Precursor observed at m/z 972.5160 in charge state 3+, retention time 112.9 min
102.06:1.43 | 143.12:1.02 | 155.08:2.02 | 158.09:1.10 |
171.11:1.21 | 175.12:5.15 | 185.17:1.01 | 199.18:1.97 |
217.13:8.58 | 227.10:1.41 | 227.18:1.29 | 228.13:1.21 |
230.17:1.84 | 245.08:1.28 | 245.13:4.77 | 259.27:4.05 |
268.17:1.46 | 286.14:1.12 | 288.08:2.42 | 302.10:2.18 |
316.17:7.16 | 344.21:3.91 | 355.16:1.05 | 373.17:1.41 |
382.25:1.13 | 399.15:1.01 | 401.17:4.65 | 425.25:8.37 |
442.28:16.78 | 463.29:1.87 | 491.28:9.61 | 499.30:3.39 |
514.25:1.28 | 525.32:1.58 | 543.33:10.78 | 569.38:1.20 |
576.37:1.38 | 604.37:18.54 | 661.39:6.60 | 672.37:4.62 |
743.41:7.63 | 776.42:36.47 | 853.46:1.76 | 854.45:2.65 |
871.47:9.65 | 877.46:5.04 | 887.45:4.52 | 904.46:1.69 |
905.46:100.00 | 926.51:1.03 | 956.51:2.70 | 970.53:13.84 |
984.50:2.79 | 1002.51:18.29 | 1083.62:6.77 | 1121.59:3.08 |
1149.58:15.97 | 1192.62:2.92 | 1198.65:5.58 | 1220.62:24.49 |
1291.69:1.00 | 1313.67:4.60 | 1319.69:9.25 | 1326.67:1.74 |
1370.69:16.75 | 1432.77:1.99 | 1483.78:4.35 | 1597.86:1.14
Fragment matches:
175.12: y1
442.28: y4
543.33: y5
672.37: y6
743.41: y7
871.47: y8
970.53: y9
1083.62: y10
1198.65: y11
1313.67: y12
1370.69: y13
1483.78: y14
344.21: b1
491.28: b2
604.37: b3
661.39: b4
776.42: b5
905.46: b6
1002.51: b7
1149.58: b8
1220.62: b9
1319.69: b10
1432.77: b11
158.09: y1-NH3
425.25: y4-NH3
525.32: y5-H2O
853.46: y8-H2O
854.45: y8-NH3
887.45: b6-H2O
984.50: b7-H2O
463.29: a2
576.37: a3
877.46: a6
1121.59: a8
1192.62: a9
1291.69: a10
143.12: int IG-CO
155.08: int PG
171.11: int IG
199.18: int LL-CO
217.13: int PF-CO
227.10: int EP
227.18: int LL
228.13: int VQ
245.08: int DE
245.13: int PF
268.17: int PGL
286.14: int IGD
288.08: int GDD
302.10: int GDE
316.17: int PFA
399.15: int GDEP
401.17: int LGDD
102.06: imm. E
230.17: whole tag
Proposed peptide: [+229.1629]-NFIGDEPFAVLLGDDIVQAETPGLR
Conf.: 0.99
PTMs: a TMT 6/10/11-plex tag on the N-terminus; Elemental formula: C129[13C]4H208N31[15N]O41; Intensity explained: 95%; From protein: UTP--glucose-1-phosphate uridylyltransferase (gtaB, Q05852); Observed mass: 2914.526 Da

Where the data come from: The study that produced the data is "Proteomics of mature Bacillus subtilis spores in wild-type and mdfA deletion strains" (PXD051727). The biological material was derived from Bacillus subtilis PY79. Sample conditions: strain: PY79; material: mature spores; extract: high pH reversed-phase peptide fraction; fraction: 4. For digestion, trypsin was used. Instrument used: Orbitrap Fusion.